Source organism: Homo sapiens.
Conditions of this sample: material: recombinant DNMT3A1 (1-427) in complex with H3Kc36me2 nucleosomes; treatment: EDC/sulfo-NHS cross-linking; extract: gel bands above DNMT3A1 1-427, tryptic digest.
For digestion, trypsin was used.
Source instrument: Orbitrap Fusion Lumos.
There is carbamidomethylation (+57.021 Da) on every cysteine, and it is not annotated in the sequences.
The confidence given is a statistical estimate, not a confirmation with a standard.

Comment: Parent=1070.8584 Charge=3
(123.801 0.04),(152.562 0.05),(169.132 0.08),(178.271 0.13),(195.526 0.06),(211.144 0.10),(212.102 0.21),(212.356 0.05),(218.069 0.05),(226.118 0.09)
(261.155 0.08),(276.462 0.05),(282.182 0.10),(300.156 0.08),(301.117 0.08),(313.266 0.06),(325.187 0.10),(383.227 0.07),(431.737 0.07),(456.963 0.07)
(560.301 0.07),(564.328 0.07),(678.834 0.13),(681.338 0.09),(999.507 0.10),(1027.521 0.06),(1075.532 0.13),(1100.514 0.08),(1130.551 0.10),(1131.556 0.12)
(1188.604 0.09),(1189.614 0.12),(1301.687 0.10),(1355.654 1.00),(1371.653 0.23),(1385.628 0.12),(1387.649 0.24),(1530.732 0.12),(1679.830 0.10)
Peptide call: (ac)-IAATMENAQKGEIMPNIPQMSAFWYAVR isolated at M+1 [possible]; alternatively IAATMENAQK(ac)GEIMPNIPQMSAFWYAVR isolated at M+1 [unlikely]
Measured neutral mass: 3209.553 Da (M+1 peak)
Peaks accounted for, taking the likeliest candidate:
300.156,int. GEI
325.187,int. PNI
681.338,int. PNIPQM
999.507,y(8)
1130.551,y(9)
1131.556,y(9)+i
1355.654,y(11)
1530.732,b(14)
1679.830,y(14)